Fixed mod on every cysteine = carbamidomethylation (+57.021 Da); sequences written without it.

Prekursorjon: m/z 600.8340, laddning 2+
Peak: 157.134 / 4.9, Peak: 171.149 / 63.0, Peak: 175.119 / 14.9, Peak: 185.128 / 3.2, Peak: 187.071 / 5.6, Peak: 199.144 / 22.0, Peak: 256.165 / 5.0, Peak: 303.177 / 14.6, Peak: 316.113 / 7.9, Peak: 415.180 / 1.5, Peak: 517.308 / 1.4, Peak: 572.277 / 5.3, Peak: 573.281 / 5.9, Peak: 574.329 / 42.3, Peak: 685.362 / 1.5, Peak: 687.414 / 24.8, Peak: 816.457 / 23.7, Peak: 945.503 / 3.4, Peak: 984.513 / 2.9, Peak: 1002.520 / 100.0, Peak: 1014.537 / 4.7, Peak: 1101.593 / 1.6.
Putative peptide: VVGEEIGTLQR
Confidence: confident, 99%
Alternative assignments: none found
PTMs: none
Calculated monoisotopic mass: 1199.6510 Da
Error: +2.0 ppm
Intensity explained: 93%
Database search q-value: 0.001
Fragment ions:
171.149: a2
175.119: y1
187.071: int GE
199.144: b2
256.165: b3
303.177: y2
316.113: int GEE
415.180: int VGEE
517.308: y4
574.329: y5
687.414: y6
816.457: y7
945.503: y8
984.513: y9-H2O
1002.520: y9
1101.593: y10

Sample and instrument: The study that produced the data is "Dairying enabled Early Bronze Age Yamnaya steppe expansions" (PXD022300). The sample: organism: Homo sapiens; material: dental calculus (ancient). Digestion was done with trypsin. The measurements were made on Q Exactive HF.